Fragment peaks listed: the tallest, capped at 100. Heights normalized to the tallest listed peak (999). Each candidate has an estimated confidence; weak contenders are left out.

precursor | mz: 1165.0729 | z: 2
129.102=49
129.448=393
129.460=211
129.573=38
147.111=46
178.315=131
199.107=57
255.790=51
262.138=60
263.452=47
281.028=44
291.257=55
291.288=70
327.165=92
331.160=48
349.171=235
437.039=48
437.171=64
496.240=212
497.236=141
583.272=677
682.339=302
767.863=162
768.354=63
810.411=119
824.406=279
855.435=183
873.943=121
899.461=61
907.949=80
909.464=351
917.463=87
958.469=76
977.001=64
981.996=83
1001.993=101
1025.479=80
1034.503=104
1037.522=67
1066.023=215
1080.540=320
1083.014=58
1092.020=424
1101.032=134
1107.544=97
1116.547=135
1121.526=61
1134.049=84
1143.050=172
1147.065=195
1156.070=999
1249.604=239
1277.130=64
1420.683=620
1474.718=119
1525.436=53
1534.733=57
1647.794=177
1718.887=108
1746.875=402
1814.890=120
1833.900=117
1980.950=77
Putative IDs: {"PTGASTPSRPQPQDNIVSFSDK": "99%"}
Formula: C99H157N29O36; Matched intensity: 77%; Backbone bonds with an ion: 16 of 21; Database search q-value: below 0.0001; Taxon: Rhodotorula toruloides; Peptide ends: one end was not made by the enzyme
Peak identities: y1-H2O 129.102; y1 147.111; b2 199.107; y2 262.138; b4 327.165; y3-H2O 331.160; y3 349.171; y4 496.240; b6-H2O 497.236; y5 583.272; y6 682.339; b15 2+ 767.863; b16 2+ 824.406; b9 855.435; b17 2+ 873.943; y16 2+ 907.949; y8 909.464; b18 2+ 917.463; y17 2+ 958.469; b19-H2O 2+ 981.996; y18 2+ 1001.993; b20 2+ 1034.503; y19 2+ 1037.522; y20 2+ 1066.023; b11 1080.540; b21-H2O 2+ 1083.014; b21 2+ 1092.020; y21-H2O 2+ 1107.544; y21 2+ 1116.547; parent-H2O 2+ 1156.070; y11 1249.604; b14 1420.683; y13 1474.718; b15 1534.733; b16 1647.794; a17 1718.887; b17 1746.875; y16 1814.890; b18 1833.900; b19 1980.950

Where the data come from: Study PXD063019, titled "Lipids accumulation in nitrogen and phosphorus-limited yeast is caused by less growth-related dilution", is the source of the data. Organisms in this study: Yarrowia lipolytica and Rhodotorula toruloides. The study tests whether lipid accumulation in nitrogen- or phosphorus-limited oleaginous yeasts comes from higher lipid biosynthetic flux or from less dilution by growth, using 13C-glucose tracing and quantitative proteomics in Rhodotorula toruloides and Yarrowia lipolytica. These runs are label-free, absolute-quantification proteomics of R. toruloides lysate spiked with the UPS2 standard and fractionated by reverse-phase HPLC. The sample: strain: IFO0880; material: cells; method: label-free data-dependent acquisition, Orbitrap Fusion Lumos. For digestion, trypsin was used. Fragmentation was done with HCD.